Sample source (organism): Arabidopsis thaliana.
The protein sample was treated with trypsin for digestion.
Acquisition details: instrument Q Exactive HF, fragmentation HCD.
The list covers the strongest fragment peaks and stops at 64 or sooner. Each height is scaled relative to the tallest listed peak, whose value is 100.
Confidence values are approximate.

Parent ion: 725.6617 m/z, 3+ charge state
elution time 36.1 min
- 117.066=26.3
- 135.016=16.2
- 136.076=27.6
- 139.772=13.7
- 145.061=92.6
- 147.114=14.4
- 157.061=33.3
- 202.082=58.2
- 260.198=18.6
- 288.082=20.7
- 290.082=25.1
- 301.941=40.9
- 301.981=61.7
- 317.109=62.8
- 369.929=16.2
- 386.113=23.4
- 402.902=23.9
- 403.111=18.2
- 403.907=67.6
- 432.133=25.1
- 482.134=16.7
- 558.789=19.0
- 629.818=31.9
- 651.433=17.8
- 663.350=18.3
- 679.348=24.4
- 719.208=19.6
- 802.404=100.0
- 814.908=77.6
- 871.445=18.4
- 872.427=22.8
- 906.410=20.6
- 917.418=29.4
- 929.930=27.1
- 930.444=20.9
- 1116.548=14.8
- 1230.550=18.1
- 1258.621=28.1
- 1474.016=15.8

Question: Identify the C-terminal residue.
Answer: The residue is lysine (K).

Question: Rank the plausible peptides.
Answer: SGGDDDGDVVAASASAHHEHIK [almost certain, 99%]

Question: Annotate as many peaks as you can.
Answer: y1 at 147.114; y2 at 260.198; y5 at 663.350; y7 at 871.445; y10 at 1116.548; y10^2 at 558.789; y12 at 1258.621; y12^2 at 629.818; y13^2 at 679.348; y16^2 at 814.908; y17^2 at 872.427; y18^2 at 929.930; b2 at 145.061; b3 at 202.082; b4 at 317.109; b5 at 432.133; b8 at 719.208; a2 at 117.066; GDD internal at 288.082; GDDD internal at 403.111

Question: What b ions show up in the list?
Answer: b2, b3, b4, b5 and b8.

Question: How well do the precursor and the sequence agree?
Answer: Compared with the calculated m/z (725.6614), the error amounts to +0.4 ppm.

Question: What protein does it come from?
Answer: Universal stress protein PHOS32 (PHOS32, Q8VYN9), residues 219 to 240 (not unique: other genes encoding it, 1).

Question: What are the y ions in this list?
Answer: y1, y2, y5, y7, y10, y12, y13, y16, y17 and y18.